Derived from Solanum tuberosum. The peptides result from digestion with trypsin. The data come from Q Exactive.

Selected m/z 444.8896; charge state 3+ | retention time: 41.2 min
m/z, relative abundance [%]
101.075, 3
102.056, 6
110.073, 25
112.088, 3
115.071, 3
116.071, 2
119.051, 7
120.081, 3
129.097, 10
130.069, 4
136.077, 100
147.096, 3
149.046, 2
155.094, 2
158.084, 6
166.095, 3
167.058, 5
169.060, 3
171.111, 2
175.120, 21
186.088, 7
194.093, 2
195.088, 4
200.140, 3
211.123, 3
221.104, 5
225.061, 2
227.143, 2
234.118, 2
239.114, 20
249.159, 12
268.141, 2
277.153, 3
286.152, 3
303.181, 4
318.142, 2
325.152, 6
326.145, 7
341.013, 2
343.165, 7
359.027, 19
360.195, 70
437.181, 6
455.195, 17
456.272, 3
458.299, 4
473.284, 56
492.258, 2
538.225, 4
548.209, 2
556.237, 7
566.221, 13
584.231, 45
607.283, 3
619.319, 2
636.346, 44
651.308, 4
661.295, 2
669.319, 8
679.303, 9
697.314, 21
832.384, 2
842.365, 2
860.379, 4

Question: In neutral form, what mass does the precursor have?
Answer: 1331.647 Da, from (m/z − 1.00728) × 3.

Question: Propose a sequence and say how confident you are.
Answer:
- HTTDEIYLGQR - 0.99

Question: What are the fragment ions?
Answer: Imm-E = 102.056, Imm-H = 110.073, Imm-R-NH3 = 112.088, Imm-Y = 136.077, y1 = 175.120, int(GQ) = 186.088, a2 = 211.123, b2-H2O = 221.104, b2 = 239.114, int(IY-CO) = 249.159, int(IY) = 277.153, y2-NH3 = 286.152, y2 = 303.181, y3 = 360.195, b4-H2O = 437.181, b4 = 455.195, y4 = 473.284, a5 = 556.237, b5-H2O = 566.221, b5 = 584.231, y5-NH3 = 619.319, y5 = 636.346, a6 = 669.319, b6-H2O = 679.303, b6 = 697.314, a7 = 832.384, b7-H2O = 842.365, b7 = 860.379

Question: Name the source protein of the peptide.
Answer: Linoleate 9S-lipoxygenase 2 (LOX1.2, O24379), residues 780 to 790 (not unique: other genes encoding it, 14).